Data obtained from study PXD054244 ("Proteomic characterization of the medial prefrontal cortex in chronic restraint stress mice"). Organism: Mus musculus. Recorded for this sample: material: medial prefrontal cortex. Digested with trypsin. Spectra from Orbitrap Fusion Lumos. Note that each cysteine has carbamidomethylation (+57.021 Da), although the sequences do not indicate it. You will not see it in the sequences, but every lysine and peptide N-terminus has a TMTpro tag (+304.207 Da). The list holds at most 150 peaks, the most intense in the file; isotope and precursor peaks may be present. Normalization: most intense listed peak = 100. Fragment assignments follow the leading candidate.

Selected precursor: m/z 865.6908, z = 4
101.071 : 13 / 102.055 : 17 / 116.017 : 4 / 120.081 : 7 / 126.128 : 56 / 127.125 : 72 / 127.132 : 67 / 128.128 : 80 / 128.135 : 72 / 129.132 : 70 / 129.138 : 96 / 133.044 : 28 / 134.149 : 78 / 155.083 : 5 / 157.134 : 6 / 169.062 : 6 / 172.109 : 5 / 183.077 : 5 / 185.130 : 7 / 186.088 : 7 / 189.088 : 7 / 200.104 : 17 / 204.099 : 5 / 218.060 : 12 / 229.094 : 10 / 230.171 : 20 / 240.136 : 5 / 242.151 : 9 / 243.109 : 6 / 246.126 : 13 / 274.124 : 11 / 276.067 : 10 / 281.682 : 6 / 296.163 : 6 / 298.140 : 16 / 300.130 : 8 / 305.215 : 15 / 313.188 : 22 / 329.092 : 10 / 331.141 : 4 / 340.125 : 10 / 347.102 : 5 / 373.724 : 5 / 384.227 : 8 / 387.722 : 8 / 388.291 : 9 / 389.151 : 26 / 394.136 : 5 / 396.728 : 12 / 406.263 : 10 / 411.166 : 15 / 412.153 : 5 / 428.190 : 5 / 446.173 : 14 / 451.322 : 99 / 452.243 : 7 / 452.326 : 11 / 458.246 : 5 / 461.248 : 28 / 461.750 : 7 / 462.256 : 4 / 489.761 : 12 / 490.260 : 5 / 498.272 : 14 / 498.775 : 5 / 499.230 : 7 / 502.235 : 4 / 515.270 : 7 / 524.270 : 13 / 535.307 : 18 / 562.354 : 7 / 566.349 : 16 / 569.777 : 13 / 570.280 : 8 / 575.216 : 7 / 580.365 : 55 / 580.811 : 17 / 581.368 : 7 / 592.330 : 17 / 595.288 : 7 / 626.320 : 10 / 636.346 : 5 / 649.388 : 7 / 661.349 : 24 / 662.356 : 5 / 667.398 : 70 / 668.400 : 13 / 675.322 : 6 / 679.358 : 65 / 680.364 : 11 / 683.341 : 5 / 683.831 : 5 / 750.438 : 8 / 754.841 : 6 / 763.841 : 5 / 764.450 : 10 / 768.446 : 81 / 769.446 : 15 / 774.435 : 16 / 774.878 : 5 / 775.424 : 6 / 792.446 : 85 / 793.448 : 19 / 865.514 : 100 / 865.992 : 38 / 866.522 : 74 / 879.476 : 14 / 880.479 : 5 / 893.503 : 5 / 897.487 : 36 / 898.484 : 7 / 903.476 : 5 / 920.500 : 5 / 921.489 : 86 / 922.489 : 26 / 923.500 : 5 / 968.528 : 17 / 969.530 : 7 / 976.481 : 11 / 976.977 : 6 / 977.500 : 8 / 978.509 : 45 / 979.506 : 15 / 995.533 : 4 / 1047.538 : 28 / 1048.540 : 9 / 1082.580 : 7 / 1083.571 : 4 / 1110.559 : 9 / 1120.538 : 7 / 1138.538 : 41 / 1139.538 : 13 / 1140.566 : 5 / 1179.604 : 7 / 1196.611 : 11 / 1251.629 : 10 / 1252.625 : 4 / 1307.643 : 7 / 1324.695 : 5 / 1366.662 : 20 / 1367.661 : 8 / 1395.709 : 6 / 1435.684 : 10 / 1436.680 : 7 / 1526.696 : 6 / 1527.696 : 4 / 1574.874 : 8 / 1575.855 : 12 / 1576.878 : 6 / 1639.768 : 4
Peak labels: y1 +K (451.322), y2 +E (580.365), y3 +S (667.398), y4 +T (768.446), y5 +E (897.487), y6 +A (968.528), y7 +N (1082.580), y8 +N (1196.611), y10 +AQ (1395.709), y16²⁺ (1047.538), b1 +T (406.263), b2 +E (535.307), b3 +G (592.330), b4 +S (679.358), b5 +L (792.446), b6 +E (921.489), b7 +G (978.509), b8 +C (1138.538), b9 +L (1251.629), b10 +D (1366.662), b11 +C (1526.696), b12 +L (1639.768), y2-H2O (562.354), y2-H2O²⁺ (281.682), y3-H2O (649.388), y4-H2O (750.438), y5-H2O (879.476), y9-NH3 (1307.643), b4-H2O (661.349), b5-H2O (774.435), b6-H2O (903.476), b8-H2O (1120.538), a5 (764.450), int. AL-CO (157.134), int. QA-CO (172.109), int. AL (185.130), int. NA (186.088), int. TS (189.088), int. QA (200.104), int. GC (218.060), int. NN (229.094), int. LQ (242.151), int. QN (243.109), int. CL-CO (246.126), int. CL (274.124), int. DC (276.067), int. NNA (300.130), int. LQA (313.188), int. EGC-H2O (329.092), int. EGC (347.102), int. QALA (384.227), int. CLD (389.151), int. AQNN (428.190), int. GCLD (446.173), int. LDCL (502.235), int. CLLQ (515.270), immonium Q (101.071), immonium E (102.055), immonium C(cam) (133.044), intact tag (305.215), reporter ion (126.128), reporter ion (127.125), reporter ion (127.132), reporter ion (128.128), reporter ion (128.135), reporter ion (129.132), reporter ion (129.138), reporter ion (134.149), y1 M+1 (452.326), y2 M+1 (581.368), b4-H2O M+1 (662.356), y3 M+1 (668.400), b4 M+1 (680.364), y4 M+1 (769.446), b5 M+1 (793.448), y5-H2O M+1 (880.479), y5 M+1 (898.484), b6 M+1 (922.489), b6 M+2 (923.500), y6 M+1 (969.530), b7 M+1 (979.506), b8 M+1 (1139.538), b9 M+1 (1252.625), b10 M+1 (1367.661), b11 M+1 (1527.696)
Top hit: TEGSLEGCLDCLLQALAQNNAETSEK (secure)
Error: +5.4 ppm
Matched intensity: 74%
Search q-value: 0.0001
Measured neutral mass: 3458.734 Da
Stretches of unproven order: L13-L16, A17-Q18